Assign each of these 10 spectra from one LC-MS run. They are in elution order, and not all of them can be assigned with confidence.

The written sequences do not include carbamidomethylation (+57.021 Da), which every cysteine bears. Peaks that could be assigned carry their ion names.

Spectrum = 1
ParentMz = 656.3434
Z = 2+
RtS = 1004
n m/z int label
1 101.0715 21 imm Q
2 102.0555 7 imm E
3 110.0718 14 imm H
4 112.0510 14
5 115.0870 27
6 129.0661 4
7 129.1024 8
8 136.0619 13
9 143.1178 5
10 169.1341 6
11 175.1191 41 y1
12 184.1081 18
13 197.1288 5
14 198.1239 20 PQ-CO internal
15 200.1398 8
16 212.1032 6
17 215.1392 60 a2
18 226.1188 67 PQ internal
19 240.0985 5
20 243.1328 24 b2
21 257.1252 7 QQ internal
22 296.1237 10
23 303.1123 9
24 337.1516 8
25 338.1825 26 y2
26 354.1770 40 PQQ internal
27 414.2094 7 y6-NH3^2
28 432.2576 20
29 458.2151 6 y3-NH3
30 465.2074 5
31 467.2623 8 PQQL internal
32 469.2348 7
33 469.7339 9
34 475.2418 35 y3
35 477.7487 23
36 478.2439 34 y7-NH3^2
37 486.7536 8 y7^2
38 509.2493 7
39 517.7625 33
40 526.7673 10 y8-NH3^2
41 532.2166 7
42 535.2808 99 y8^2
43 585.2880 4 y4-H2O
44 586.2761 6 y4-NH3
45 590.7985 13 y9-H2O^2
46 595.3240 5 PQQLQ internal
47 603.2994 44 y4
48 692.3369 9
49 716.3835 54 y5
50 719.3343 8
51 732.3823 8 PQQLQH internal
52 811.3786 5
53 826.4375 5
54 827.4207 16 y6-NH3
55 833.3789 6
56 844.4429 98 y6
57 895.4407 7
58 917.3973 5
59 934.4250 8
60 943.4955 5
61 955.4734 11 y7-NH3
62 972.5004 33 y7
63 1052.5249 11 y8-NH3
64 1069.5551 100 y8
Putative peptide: IEPQQLQHYR
Chance of being right: 65%
Not ruled out: LEPQQLQHYR - 30%
These differ only by I and L, which have the same mass.
Neutral mass: 1310.672 Da

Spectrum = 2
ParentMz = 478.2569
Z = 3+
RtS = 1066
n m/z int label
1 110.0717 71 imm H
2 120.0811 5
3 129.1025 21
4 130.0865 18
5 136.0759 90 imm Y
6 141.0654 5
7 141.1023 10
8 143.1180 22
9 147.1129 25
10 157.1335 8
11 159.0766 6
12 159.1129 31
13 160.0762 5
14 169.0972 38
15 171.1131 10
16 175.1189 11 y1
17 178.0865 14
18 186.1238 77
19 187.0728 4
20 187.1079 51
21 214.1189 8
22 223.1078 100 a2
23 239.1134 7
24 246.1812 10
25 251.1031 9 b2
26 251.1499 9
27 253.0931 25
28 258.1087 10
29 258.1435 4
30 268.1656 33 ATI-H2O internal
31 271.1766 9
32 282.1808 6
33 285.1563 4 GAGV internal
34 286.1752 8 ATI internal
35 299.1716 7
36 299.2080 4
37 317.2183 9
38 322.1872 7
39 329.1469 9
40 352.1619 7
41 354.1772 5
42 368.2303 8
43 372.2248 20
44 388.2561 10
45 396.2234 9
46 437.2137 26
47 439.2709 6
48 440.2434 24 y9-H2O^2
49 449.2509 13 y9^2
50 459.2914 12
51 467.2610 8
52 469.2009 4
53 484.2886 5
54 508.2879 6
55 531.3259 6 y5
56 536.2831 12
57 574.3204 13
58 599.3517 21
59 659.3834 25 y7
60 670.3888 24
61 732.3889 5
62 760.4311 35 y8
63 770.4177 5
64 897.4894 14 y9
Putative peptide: SYATIHTGAGVVTR
Chance of being right: 75%
Neutral mass: 1431.749 Da

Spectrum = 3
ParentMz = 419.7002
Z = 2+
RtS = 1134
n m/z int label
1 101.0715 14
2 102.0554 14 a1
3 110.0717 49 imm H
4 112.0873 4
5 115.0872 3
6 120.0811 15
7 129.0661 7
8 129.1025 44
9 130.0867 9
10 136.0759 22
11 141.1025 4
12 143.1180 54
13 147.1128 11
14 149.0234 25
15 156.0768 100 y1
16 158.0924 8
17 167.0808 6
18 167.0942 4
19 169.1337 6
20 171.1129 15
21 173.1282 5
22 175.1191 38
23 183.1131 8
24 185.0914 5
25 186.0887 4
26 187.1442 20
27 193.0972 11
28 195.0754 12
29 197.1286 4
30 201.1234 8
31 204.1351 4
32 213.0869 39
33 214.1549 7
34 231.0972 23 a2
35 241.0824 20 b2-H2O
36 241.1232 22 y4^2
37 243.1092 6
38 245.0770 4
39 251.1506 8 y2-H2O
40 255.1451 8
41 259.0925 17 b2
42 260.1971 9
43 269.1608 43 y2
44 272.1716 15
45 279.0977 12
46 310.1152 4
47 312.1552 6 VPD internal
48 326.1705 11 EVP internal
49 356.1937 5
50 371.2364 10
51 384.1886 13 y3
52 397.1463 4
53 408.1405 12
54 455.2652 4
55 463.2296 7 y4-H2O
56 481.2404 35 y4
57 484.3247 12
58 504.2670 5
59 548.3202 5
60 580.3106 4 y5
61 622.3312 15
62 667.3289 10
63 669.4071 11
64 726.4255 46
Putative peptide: EEVPDLH
Chance of being right: 90%
Modifications: none; Chemical formula: C36H55N9O14; Precursor error: -1.2 ppm; Neutral mass: 837.386 Da

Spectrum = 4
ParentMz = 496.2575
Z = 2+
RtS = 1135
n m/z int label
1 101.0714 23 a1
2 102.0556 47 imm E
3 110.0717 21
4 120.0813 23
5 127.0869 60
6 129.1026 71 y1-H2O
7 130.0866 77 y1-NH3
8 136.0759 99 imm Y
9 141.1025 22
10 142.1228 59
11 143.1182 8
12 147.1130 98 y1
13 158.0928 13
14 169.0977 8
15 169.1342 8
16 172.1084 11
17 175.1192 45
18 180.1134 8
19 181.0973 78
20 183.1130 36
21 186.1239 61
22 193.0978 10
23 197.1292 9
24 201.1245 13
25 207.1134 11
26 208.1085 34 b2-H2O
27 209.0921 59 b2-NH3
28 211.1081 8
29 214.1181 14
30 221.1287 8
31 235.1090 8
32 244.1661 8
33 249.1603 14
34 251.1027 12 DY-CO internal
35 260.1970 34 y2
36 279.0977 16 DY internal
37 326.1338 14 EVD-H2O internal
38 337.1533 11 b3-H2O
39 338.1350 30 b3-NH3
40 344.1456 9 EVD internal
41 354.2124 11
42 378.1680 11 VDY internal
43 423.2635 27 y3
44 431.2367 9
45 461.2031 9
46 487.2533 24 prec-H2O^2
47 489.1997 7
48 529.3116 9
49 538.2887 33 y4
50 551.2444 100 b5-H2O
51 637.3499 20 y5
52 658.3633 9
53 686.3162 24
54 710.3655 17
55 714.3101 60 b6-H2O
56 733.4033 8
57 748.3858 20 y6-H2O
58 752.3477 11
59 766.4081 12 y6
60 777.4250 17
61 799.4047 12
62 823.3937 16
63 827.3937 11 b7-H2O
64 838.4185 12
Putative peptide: QPEVDYIK
Chance of being right: 98%
Modifications: none; Chemical formula: C45H70N10O15; Precursor error: -1.8 ppm; Neutral mass: 990.500 Da

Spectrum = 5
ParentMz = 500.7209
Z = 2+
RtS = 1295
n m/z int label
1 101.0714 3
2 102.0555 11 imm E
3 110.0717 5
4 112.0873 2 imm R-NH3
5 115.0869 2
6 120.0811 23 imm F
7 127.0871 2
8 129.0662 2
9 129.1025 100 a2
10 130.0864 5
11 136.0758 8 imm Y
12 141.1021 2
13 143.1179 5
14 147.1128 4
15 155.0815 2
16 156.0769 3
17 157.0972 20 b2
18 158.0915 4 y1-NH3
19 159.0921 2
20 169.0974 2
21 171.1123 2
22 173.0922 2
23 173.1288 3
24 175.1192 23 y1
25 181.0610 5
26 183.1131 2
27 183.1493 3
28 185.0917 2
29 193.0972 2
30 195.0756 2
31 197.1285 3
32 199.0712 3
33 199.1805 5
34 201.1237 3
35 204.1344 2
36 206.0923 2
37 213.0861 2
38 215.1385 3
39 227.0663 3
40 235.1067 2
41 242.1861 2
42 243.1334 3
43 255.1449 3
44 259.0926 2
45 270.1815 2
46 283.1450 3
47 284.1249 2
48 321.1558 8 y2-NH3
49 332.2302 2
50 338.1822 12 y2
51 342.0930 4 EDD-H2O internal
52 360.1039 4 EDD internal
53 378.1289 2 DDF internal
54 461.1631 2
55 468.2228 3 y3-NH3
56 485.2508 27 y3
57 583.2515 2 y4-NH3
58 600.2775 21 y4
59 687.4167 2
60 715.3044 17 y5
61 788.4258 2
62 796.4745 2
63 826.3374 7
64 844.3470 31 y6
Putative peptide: GVEDDFYR
Chance of being right: 95%
Modifications: none; Chemical formula: C44H61N11O16; Precursor error: -2.5 ppm; Neutral mass: 999.427 Da

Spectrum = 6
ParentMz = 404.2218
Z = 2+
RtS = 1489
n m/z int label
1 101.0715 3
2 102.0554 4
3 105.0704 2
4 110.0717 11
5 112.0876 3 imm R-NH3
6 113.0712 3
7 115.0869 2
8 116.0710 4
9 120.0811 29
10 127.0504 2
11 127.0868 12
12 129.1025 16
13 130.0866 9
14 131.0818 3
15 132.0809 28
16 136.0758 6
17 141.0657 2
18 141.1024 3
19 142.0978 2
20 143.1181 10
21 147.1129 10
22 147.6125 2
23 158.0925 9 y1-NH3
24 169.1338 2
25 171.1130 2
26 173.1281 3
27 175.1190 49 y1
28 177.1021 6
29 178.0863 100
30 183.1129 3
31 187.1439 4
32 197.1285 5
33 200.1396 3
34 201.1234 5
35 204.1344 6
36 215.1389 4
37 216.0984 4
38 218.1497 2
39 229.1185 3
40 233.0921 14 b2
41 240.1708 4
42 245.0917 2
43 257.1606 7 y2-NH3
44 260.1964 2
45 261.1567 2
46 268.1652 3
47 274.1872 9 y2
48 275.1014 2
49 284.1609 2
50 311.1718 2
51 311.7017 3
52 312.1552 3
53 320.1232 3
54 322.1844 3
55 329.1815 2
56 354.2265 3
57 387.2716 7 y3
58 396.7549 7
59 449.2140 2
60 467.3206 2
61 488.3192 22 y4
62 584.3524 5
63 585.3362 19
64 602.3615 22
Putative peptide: TMSTIVR
Chance of being right: 85%
Modifications: none; Chemical formula: C33H62N10O11S; Precursor error: -3.7 ppm; Neutral mass: 806.429 Da

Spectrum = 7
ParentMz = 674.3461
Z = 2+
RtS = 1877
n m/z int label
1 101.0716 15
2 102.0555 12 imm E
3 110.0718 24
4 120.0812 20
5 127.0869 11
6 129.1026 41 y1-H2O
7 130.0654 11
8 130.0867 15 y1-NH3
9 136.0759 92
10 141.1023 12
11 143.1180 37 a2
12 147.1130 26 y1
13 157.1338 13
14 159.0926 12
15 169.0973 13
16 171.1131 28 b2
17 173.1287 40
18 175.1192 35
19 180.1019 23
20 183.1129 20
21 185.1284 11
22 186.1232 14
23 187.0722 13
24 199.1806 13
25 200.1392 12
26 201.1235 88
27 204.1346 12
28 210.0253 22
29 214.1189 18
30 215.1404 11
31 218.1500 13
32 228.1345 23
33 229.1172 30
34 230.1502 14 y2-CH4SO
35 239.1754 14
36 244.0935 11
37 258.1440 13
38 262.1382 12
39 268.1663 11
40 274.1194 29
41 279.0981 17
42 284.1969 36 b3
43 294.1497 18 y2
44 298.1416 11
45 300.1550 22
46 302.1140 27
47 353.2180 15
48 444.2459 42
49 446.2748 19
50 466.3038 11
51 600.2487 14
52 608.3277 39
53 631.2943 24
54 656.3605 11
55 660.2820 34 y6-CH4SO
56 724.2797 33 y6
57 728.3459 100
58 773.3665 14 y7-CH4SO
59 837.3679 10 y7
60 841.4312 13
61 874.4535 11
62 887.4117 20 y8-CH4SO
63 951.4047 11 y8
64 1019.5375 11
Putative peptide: IGLLNIGEEDM(+15.99)K
Chance of being right: 90%
Modifications: oxidation on M11; Chemical formula: C57H98N14O21S; Precursor error: +1.8 ppm; Neutral mass: 1346.678 Da

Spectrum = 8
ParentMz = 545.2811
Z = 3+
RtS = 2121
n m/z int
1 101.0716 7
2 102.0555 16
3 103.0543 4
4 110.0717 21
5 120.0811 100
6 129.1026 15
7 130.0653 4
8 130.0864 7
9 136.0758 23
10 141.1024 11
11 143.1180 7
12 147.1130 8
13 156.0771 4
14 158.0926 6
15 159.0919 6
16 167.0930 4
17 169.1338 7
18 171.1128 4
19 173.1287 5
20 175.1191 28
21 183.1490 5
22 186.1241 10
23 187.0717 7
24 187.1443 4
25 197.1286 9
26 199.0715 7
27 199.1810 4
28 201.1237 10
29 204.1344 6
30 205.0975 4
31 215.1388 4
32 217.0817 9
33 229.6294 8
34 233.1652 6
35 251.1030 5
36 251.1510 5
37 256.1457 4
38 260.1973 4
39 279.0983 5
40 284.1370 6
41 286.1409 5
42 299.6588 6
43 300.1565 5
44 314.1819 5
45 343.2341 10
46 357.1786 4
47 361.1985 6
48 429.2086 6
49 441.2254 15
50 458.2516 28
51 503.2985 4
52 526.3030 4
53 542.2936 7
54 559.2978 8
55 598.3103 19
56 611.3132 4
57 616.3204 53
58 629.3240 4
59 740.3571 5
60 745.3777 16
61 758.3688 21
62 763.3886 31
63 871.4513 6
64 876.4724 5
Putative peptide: unknown
Neutral mass: 1632.821 Da

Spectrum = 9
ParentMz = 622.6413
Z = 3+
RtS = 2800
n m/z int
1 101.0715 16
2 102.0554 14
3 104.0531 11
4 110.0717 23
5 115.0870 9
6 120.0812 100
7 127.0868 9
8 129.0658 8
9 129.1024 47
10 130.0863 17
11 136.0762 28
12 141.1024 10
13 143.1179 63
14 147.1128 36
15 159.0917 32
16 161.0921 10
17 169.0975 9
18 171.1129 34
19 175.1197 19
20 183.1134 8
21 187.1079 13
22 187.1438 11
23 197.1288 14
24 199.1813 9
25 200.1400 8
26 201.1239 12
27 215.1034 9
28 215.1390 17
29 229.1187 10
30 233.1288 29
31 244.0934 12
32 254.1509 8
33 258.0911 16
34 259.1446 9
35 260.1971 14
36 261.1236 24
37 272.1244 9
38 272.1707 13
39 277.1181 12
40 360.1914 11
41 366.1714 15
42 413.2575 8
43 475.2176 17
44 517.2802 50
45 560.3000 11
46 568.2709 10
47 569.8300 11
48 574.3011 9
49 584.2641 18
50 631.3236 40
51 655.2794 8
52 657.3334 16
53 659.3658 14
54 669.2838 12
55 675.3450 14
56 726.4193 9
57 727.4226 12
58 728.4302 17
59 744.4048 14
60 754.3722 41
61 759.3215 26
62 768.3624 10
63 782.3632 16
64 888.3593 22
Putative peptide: no confident match
Neutral mass: 1864.902 Da

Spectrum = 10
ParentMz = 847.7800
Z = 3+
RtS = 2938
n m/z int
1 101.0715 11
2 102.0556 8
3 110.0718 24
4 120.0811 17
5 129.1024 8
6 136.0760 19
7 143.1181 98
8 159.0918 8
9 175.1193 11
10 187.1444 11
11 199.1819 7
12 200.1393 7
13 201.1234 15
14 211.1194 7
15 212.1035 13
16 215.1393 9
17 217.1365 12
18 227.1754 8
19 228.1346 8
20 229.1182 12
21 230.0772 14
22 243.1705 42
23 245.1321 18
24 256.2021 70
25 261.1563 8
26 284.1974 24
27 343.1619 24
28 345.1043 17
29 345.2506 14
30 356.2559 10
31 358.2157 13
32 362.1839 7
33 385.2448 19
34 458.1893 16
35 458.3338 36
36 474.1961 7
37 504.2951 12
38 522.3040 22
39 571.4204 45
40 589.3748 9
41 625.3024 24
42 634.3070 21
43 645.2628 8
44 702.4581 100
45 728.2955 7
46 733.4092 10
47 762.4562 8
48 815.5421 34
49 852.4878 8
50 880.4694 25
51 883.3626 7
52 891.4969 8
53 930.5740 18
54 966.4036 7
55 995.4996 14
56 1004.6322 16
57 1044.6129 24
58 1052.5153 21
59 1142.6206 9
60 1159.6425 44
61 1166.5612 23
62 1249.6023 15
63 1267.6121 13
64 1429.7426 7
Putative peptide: no reliable match
Neutral mass: 2540.318 Da

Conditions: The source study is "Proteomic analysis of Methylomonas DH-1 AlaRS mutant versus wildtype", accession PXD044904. Organism of origin: Methylomonas sp. Cell lysate proteins (100 µg) in TEAB reduced with DTT, alkylated with IAA, trypsin-digested, desalted on Oasis HLB; nanoLC on PepMap C18 50 cm, 130 min gradient; Q Exactive Plus positive mode, data-dependent top 12. Proteins were digested with trypsin. The instrument was Q Exactive Plus, and the fragmentation method was HCD.